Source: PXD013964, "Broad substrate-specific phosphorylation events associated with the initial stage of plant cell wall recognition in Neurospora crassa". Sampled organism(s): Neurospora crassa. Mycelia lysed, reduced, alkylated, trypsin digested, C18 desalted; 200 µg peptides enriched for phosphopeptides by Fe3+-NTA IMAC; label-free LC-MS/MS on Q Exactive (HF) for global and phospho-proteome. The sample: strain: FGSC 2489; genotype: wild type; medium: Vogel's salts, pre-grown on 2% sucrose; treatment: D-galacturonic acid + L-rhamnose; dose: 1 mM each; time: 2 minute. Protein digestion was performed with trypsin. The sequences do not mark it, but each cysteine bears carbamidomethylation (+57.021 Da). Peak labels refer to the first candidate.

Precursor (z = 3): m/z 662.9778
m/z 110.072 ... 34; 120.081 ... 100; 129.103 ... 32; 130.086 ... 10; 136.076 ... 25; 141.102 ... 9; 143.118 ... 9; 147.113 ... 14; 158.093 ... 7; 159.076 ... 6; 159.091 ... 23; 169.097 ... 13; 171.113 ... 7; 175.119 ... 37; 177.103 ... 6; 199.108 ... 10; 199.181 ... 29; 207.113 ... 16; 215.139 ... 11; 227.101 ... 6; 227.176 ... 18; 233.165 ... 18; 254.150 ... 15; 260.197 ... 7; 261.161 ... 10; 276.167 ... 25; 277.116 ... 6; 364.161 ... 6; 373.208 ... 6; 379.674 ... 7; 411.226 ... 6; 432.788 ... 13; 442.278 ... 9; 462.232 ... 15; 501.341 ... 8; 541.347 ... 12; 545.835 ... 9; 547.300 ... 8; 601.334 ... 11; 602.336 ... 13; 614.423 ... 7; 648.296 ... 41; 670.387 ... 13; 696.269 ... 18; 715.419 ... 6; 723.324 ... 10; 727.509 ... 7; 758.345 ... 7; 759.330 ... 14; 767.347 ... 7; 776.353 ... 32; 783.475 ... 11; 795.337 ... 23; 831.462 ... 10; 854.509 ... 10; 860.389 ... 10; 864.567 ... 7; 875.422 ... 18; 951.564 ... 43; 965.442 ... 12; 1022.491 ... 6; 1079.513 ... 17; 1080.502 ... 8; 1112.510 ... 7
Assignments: 175.119 y1 +R | 462.232 y4 +TGE | 648.296 y6 +GE | 776.353 y7 +Q | 875.422 y8 +V | 1022.491 y9 +F | 1079.513 y10 +G | 696.269 b9 | 795.337 b10 +V | 965.442 b12 +LG | 1112.510 b13 +F | 158.093 y1-NH3 | 758.345 y7-H2O | 759.330 y7-NH3 | 379.674 y7-H2O++ | 767.347 a10 | 143.118 internal LG-CO | 159.076 internal TG | 171.113 internal LG | 110.072 Imm-H | 120.081 Imm-F
Ranked matches:
  GHSGGEGGGVLGFVQGETGER (confidence 0.90)
Chemical formula: C82H127N27O31 | Precursor mass error: -3.8 ppm | Intensity explained: 44% | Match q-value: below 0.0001 | Residues the ladder does not order: G1-G9, G16-E17, T18-E20